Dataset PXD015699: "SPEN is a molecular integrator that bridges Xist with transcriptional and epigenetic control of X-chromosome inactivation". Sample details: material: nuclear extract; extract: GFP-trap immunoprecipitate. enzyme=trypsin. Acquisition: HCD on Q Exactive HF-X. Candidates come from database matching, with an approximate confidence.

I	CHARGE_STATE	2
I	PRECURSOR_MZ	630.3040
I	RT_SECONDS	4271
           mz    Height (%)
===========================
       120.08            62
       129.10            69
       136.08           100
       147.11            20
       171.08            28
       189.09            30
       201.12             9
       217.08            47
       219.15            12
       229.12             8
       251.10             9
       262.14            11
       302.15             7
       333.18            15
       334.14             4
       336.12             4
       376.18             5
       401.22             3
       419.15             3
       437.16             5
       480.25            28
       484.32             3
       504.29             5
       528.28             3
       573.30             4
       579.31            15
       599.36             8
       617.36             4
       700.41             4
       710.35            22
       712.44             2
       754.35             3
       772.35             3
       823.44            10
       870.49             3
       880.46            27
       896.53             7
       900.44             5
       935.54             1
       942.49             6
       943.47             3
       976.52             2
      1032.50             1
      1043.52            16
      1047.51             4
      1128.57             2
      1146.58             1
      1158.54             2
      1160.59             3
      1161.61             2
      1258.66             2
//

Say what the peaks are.
y1 +K 147.11; y2 +D 262.14; y3 +A 333.18; y4 +F 480.25; y5 +V 579.31; y6 +M 710.35; y7 +L 823.44; y8 +G 880.46; y9 +Y 1043.52; b2 +TD 217.08; b4 +YG 437.16; y1-H2O 129.10; b4-H2O 419.15; a2 189.09; GLM internal 302.15; FAD internal 334.14; DYG internal 336.12; GLMV internal 401.22; F immonium 120.08; Y immonium 136.08

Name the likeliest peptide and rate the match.
TDYGLMVFADK
Confidence: high, 99%
Alternative assignments: none found

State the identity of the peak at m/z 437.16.
The peak at m/z 437.16 comes from b4, that is, the first 4 residues (TDYG), charge 1+.

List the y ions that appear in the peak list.
y1, y2, y3, y4, y5, y6, y7, y8 and y9.

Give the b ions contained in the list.
b2 and b4.

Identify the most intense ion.
The peak at m/z 136.08 is assigned to Y immonium, which represents the immonium ion of tyrosine.